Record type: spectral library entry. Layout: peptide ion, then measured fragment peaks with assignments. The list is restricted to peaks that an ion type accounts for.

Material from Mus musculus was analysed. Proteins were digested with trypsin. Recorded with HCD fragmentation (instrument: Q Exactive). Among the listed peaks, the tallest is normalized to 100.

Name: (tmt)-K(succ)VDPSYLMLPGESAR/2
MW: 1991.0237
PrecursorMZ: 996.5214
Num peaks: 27
112.087 5 immonium R-NH3
136.076 16 immonium Y
158.092 9 y1-NH3
175.119 48 y1
230.170 100 tag ion
246.156 5 y2
284.124 10 int. PGE
330.145 4 int. PSY-H2O
333.188 13 y3
348.155 4 int. PSY
430.287 5 a1
458.281 46 b1
461.239 4 int. PSYL
529.354 5 a2
557.348 12 b2
599.278 8 y6-NH3
616.305 24 y6
672.376 100 b3
729.390 4 y7
838.452 7 b5-H2O
860.427 4 y8
973.515 5 y9
1019.528 5 b6
1132.604 4 b7
1302.652 5 y12-H2O
1320.662 60 y12
1321.666 60 y12 isotope
Reliability: probable, 90%

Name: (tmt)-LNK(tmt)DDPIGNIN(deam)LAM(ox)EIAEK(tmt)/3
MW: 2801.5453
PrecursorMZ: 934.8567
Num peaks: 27
230.170 53 tag ion
315.260 5 a1
343.254 6 b1
376.276 35 y1
465.295 27 b4++
487.311 4 y2-H2O
505.319 21 y2
513.803 6 b5-H2O++
522.809 100 b5++
571.333 4 b6++
576.356 24 y3
627.878 5 b7++
689.442 11 y4
713.409 19 b9++
769.952 3 b10++
770.453 3 b10++ isotope
818.483 6 y5
818.958 3 b11-NH3++
827.465 20 b11++
884.007 6 b12++
901.521 10 y6-CH4SO
919.524 5 b13++
929.586 6 b4
972.559 9 y7-CH4SO
1044.612 14 b5
1085.642 3 y8-CH4SO
1200.669 3 y9-CH4SO
Reliability: secure, 98%